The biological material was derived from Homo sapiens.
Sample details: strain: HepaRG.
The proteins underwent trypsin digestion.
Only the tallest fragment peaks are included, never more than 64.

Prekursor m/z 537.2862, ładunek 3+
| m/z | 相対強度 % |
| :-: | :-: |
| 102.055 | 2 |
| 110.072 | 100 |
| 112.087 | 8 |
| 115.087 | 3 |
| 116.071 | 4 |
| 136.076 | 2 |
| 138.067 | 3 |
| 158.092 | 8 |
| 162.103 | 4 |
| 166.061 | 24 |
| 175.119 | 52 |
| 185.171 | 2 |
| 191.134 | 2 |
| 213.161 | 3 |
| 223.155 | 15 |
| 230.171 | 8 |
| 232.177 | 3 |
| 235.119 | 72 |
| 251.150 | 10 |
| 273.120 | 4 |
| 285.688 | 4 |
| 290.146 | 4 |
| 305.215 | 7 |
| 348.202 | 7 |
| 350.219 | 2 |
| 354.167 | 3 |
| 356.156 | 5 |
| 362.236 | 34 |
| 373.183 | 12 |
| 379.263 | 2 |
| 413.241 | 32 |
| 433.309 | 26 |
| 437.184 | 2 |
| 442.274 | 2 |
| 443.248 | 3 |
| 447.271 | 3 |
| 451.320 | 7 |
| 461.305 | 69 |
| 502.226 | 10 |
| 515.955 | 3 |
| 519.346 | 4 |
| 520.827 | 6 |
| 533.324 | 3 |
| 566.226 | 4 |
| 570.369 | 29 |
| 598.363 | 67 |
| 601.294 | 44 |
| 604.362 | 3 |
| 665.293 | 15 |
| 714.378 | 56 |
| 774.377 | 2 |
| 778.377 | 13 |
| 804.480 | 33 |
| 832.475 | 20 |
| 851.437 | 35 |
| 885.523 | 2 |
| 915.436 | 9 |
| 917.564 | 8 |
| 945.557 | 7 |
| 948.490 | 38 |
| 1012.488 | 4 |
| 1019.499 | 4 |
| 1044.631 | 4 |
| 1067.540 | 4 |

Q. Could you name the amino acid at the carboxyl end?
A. Arginine (R)

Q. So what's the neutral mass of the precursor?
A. The value is 1608.837 Da, the product of (m/z − 1.00728) and 3.

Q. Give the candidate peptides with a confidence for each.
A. (tmtpro)-GVHPHIVEM(ox)DR (confidence 99%)

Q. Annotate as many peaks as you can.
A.
110.072  immonium H
235.119  HP internal
461.305  b2+
598.363  b3+
714.378  y6-CH4SO+
175.119  y1+
601.294  y5-CH4SO+
948.490  y8-CH4SO+
851.437  y7-CH4SO+
362.236  b1+
804.480  a5+
570.369  a3+
433.309  a2+
832.475  b5+
223.155  HI-CO internal
665.293  y5+
778.377  y6+
373.183  y3-CH4SO+
251.150  HI internal
502.226  y4-CH4SO+
915.436  y7+
917.564  a6+
158.092  y1-NH3+
112.087  immonium R-NH3
348.202  PHI internal
945.557  b6+
305.215  cleaved tag
1012.488  y8+
290.146  y2+
273.120  y2-NH3+
566.226  y4+
1044.631  b7+
515.955  parent-CH4SO+++
447.271  PHIV internal
213.161  IV internal
350.219  HIV internal
102.055  immonium E
437.184  y3+

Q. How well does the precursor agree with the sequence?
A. The calculated m/z comes out at 537.2862, for an error of 0.0 ppm.

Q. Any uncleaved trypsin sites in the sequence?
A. There are none.

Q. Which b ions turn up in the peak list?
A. b1, b2, b3, b5, b6 and b7.